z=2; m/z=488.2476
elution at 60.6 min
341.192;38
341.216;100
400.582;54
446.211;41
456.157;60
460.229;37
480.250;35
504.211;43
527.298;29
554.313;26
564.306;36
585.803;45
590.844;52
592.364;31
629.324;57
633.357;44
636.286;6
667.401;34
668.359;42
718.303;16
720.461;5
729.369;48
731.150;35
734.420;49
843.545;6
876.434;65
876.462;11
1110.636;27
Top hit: VFDSWPPK
Probability: 98%
Molecular formula: C48H66N10O12
Monoisotopic mass: 974.4862 Da
Error: -5.7 ppm
Bond coverage: 4 of 7
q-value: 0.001
Residues the ladder does not order: D3-S4, P6-K8
Explained peaks:
ion	m/z
y3	341.216
y7	876.434
y6	729.369
y4	527.298

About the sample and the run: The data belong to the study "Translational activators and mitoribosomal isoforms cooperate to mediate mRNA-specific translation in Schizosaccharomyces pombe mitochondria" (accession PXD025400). Biological source: Schizosaccharomyces pombe 927. Recorded for this sample: material: mitochondria; extract: anti-cMyc immunoprecipitate. The peptides result from digestion with trypsin. The instrument used was timsTOF Pro.